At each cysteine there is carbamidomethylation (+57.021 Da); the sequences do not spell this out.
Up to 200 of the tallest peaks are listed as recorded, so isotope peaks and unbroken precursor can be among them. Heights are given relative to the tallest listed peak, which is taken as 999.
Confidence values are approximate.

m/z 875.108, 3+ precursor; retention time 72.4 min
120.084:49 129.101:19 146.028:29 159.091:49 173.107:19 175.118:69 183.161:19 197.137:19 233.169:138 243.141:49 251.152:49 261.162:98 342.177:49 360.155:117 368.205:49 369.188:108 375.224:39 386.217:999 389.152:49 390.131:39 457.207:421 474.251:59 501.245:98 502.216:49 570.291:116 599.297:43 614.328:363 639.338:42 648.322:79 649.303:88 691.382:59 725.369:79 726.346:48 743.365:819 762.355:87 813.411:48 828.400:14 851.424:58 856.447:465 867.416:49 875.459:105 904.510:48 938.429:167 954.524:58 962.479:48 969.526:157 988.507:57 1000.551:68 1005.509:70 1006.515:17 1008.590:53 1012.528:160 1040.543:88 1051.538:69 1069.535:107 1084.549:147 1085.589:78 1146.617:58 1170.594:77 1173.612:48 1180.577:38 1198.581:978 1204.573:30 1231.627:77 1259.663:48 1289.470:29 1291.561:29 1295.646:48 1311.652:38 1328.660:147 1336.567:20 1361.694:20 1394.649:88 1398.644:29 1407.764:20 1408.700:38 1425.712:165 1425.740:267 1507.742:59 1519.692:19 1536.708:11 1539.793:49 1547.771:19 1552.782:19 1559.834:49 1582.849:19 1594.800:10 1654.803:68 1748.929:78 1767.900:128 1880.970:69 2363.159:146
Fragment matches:
mz,ion
175.118,y1 +R
386.217,y3 +PN
501.245,y4 +D
614.328,y5 +L
743.365,y6 +E
856.447,y7 +I
969.526,y8 +L
1084.549,y9 +D
1231.627,y10 +F
1328.660,y11 +P
1425.740,y12 +P
1748.929,y15 +HGE
2363.159,y20
261.162,b2 +FL
649.303,b5 +SDW
762.355,b6 +I
1012.528,b8 +LH
1069.535,b9 +G
1198.581,b10 +E
1295.646,b11 +P
648.322,b11 2+
1539.793,b13 +PF
1654.803,b14 +D
1767.900,b15 +L
1880.970,b16 +I
1005.509,b17 2+ +E
368.205,y3-H2O
369.188,y3-NH3
725.369,y6-H2O
726.346,y6-NH3
1311.652,y11-NH3
1407.764,y12-H2O
1408.700,y12-NH3
1594.800,y14-NH3
1173.612,y20-NH3 2+
243.141,b2-H2O
1051.538,b9-H2O
1180.577,b10-H2O
639.338,b11-H2O 2+
120.084,a1
233.169,a2
1170.594,a10
251.152,LH internal
342.177,PPF internal
360.155,PFD internal
389.152,SDW internal
457.207,PPFD internal
570.291,PPFDL internal
159.091,immonium W
Possible sequences:
1. FLSDWILHGEPPFDLIELDPNR	0.99
Modified residues: none | Intensity explained: 79% | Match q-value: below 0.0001 | Order not shown by the fragments: F1-L2, S3-W5, P20-N21

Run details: Digest: trypsin.